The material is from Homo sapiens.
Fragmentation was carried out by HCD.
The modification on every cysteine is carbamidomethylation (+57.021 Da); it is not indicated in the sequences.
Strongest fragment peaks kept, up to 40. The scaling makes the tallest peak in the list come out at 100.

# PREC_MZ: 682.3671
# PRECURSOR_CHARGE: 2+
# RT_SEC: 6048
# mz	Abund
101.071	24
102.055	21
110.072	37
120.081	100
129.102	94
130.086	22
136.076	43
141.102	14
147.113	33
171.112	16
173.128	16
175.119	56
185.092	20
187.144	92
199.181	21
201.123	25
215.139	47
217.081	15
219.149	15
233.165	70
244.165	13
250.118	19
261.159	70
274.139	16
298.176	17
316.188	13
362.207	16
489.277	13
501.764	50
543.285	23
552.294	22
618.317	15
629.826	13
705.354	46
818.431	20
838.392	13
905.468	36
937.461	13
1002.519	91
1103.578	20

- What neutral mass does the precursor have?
  The value is 1362.720 Da, the product of (m/z − 1.00728) and 2.

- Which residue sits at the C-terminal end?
  It is arginine (R).

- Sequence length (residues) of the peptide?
  Its length is 12 residues.

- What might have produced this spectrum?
  LFTPSLSETVNR
Match confidence: 0.99
Also possible: none close

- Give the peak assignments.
    175.119 y1 +R
  489.277 y4 +TVN
  618.317 y5 +E
  705.354 y6 +S
  818.431 y7 +L
  905.468 y8 +S
  1002.519 y9 +P
  501.764 y9^2+
  1103.578 y10 +T
  552.294 y10^2+
  261.159 b2 +LF
  362.207 b3 +T
  543.285 y10-18^2+
  233.165 a2
  173.128 SL-28 internal
  185.092 PS internal
  201.123 SL internal
  217.081 SE internal
  298.176 PSL internal
  102.055 E immonium
  120.081 F immonium

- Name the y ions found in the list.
  y1, y4, y5, y6, y7, y8, y9 and y10.

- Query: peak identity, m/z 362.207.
  m/z: 362.207 | Ion: b3 | Description: the first 3 residues (LFT), charge 1+

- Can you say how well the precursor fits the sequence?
  Error in ppm: +3.9 (calculated m/z 682.3644).

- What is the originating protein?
  Nuclear pore complex protein Nup205 (NUP205, Q92621), residues 1781 to 1792.